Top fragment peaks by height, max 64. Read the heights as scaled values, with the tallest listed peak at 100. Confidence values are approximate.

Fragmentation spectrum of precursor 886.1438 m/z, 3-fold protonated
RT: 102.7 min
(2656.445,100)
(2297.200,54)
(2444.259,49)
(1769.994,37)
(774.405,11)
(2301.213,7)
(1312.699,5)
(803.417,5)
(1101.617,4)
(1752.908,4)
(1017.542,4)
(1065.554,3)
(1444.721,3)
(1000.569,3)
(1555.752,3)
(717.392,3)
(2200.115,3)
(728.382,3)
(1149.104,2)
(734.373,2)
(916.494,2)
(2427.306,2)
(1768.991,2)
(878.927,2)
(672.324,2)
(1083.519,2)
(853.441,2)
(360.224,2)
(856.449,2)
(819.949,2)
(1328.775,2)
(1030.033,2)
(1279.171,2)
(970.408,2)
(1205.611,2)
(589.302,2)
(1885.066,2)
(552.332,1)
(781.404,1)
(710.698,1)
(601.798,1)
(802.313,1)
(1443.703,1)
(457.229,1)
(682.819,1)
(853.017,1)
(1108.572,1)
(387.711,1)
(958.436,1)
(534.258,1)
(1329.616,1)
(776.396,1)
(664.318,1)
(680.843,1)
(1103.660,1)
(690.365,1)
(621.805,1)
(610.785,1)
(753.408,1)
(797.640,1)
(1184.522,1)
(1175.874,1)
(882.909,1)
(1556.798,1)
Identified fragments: y5 = 589.302 | y6 = 717.392 | y7 = 774.405 | y7++ = 387.711 | y9 = 1000.569 | y10 = 1101.617 | y20 = 2200.115 | y21 = 2297.200 | y21++ = 1149.104 | y22 = 2444.259 | y23++ = 1279.171 | b3 = 360.224 | b7 = 728.382 | b12 = 1329.616 | b16-NH3 = 1752.908
Peptide: VIFPAAEDKDQDLITIIGKEDAVR [90%]
PTMs: none
Chemical formula: C118H194N30O39
Monoisotopic mass: 2655.4119 Da
Mass error: -0.9 ppm
Share of listed intensity explained: 39%
Bonds covered: 11 of 23
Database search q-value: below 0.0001
Source protein: Vigilin (HDLBP, Q00341)
Position in protein: 761-784

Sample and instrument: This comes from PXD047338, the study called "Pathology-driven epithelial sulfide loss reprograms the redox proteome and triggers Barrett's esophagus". The sample was taken from Homo sapiens. Experimental condition: material: esophageal biopsy. Enzyme: trypsin. The peptides were measured on timsTOF Pro 2.